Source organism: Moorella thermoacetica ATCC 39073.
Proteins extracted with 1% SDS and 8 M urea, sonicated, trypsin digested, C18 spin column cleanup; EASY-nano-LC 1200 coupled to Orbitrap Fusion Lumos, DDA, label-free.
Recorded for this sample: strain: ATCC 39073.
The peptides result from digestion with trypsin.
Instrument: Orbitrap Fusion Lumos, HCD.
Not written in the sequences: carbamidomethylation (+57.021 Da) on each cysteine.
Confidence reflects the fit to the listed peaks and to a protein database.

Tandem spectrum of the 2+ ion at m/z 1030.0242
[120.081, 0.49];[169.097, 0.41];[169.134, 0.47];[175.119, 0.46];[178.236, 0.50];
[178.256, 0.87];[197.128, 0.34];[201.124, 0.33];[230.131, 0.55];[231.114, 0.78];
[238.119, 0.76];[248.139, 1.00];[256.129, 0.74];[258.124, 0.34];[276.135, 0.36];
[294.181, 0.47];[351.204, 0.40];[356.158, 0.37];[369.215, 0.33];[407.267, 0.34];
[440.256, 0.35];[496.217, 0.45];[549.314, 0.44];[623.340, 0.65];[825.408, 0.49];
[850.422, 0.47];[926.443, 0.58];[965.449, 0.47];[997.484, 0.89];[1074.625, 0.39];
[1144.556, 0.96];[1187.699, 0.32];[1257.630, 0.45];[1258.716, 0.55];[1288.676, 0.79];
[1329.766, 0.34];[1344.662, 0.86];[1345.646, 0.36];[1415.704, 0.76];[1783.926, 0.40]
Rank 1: QFPASLASLFATSDSELFK (firm, 99%)
Modifications: none | Precursor error: +1.4 ppm | Matched intensity: 56% | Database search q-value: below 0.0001 | Neutral mass: 2058.034 Da
Ion assignments: immonium F 120.081 | internal-PA 169.097 | internal-SL 201.124 | internal-PAS-H2O 238.119 | a2 248.139 | internal-PAS 256.129 | b2-H2O 258.124 | b2 276.135 | y2 294.181 | b3-NH3 356.158 | internal-PASL 369.215 | y3 407.267 | y5 623.340 | y7 825.408 | y8 926.443 | y9 997.484 | y10 1144.556 | y11 1257.630 | y12 1344.662 | y13 1415.704 | y17 1783.926
Probably mixed in: EDDPVTNPLIDWDFLNR (2+), giving y1 175.119 | y4 549.314 | y6 850.422 | y7 965.449 | y10 1288.676